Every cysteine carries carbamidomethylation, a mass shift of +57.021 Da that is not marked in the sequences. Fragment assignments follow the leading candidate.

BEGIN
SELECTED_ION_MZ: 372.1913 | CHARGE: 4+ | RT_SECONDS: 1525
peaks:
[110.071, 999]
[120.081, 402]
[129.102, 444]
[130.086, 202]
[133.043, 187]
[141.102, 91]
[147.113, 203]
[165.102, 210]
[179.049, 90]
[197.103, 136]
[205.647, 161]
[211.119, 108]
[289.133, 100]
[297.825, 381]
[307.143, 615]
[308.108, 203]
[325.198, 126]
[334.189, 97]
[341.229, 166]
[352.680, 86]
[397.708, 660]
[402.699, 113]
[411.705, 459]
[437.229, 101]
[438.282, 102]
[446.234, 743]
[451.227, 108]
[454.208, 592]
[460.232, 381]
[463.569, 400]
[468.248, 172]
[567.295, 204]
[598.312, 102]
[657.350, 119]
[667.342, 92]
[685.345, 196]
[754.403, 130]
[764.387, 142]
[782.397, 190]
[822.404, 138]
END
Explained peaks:
110.071 → Imm-H
120.081 → Imm-F
129.102 → y1-H2O
130.086 → y1-NH3
133.043 → Imm-C(cam)
141.102 → a2
147.113 → y1
289.133 → y2-H2O
307.143 → y2
308.108 → internal FC
325.198 → b3
341.229 → internal ARL
352.680 → y5^2
438.282 → b4
451.227 → b8-H2O^2
454.208 → y3
460.232 → b8^2
463.569 → y11^3
567.295 → y4
754.403 → a7
764.387 → b7-H2O
782.397 → b7
Hits:
1. PARLPCSHIFCK | firm
Modifications: only the fixed ones | Precursor neutral mass: 1484.736 Da

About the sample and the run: Conditions of this sample: run type: standard. Note that fragmentation was by HCD. Sample: chemically synthesised peptides.